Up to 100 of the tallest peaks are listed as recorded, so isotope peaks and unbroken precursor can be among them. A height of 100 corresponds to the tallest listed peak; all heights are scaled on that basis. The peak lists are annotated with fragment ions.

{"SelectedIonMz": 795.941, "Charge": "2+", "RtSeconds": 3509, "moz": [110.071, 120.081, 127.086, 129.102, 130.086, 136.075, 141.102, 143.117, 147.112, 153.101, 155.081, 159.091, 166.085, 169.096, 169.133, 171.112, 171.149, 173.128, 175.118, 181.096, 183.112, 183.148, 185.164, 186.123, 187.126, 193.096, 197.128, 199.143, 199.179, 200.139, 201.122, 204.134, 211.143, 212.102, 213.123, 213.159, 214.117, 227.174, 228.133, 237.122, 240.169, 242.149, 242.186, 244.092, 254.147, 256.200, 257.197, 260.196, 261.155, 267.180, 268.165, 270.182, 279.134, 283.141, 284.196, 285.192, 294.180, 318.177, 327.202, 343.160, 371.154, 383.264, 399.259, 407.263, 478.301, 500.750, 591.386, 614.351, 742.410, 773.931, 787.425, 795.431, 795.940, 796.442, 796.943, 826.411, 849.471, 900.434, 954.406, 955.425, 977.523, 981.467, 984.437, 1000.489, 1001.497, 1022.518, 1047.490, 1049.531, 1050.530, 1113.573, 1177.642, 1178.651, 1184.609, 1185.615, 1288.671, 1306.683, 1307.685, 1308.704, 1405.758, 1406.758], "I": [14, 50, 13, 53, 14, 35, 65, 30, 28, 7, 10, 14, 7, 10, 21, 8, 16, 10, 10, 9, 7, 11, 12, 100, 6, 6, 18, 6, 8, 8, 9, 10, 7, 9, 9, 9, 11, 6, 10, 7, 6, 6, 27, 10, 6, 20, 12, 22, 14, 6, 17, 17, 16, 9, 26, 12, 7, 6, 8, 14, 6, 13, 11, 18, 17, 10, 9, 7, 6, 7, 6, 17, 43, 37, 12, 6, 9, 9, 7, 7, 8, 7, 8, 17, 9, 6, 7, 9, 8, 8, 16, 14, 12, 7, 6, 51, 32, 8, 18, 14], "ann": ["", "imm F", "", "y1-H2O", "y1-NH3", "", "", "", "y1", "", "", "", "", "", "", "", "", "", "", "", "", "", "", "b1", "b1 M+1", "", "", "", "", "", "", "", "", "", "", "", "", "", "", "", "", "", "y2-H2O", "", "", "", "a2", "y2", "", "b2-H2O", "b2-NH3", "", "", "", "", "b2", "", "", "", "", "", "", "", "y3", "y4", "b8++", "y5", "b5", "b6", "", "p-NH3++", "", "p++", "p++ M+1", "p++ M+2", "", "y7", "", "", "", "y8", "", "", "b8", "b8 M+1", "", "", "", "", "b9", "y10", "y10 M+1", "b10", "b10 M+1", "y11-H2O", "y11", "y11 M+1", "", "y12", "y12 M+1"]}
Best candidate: [Carbamidomethyl]-KVESLQEEIAFLK
Certainty: 80%
Competing matches: K[Carbamidomethyl]VESLQEEIAFLK - 5%
These differ only in where the modification sits.

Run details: Sample details: genotype: wild type; material: lung. Proteins were digested with trypsin. Ions fragmented via HCD.